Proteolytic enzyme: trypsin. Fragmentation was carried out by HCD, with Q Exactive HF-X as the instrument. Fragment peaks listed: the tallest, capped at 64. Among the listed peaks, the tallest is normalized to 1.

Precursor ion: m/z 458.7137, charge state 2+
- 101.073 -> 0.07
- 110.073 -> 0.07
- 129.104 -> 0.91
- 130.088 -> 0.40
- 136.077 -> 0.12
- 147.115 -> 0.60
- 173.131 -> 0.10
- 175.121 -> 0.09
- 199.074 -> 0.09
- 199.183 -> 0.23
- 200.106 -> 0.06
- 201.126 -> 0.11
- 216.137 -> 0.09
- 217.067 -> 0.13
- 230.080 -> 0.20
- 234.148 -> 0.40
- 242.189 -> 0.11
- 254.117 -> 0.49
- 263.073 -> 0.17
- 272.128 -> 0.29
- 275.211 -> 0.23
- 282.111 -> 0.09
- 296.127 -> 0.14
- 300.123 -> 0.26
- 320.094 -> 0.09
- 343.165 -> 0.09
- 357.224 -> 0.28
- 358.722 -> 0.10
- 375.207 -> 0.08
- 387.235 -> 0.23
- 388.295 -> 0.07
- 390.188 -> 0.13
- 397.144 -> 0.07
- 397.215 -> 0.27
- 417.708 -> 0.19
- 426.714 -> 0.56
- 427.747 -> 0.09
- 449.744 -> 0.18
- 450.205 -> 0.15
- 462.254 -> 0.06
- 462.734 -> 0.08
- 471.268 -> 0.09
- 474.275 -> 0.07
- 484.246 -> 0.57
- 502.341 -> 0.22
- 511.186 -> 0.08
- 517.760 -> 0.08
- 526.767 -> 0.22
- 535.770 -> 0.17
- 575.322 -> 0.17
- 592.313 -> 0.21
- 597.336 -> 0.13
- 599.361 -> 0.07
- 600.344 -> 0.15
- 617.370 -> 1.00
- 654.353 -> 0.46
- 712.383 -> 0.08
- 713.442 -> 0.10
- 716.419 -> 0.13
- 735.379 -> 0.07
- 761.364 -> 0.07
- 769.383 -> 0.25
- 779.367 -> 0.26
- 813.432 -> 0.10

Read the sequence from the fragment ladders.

Precursor m/z 458.7137 at 2+ works out to 915.413 Da neutral mass.

y ladder, starting at 19.018 for water plus a proton, read from the C-terminus:
y1 147.115: +128.097 = K
y2 234.148: +87.033 = S
y3 397.215: +163.067 = Y
y4 484.246: +87.031 = S
y5 597.336: +113.090 = L/I
y6 654.353: +57.017 = G
y7 769.383: +115.030 = a gap consistent with D
Spacing between the final y ion and MH+: 147.04 = M(+15.99)

For the b series, read from the N-terminus and start from a proton (1.007):
b2 263.073: +262.066 = a gap that fits D + M(+15.99), or M + M (order open)
b3 320.094: +57.021 = G

These steps get as far as M[Oxidation][gap 115.030]GLSYSK, leaving the gaps open. Leu and Ile weigh the same, so both are written L.

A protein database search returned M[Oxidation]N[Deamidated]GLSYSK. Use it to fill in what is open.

N[Deamidated] weighs 115.027, for the gap of 115.030.
The peptide's calculated mass is 915.401 Da.

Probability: 99%
Assigned peaks: 129.104 -> y1-H2O, 130.088 -> y1-NH3, 136.077 -> immonium Y, 147.115 -> y1, 199.074 -> b2-CH4SO, 216.137 -> y2-H2O, 234.148 -> y2, 263.073 -> b2, 320.094 -> b3, 397.215 -> y3, 426.714 -> p-CH4SO++, 484.246 -> y4, 597.336 -> y5, 654.353 -> y6, 769.383 -> y7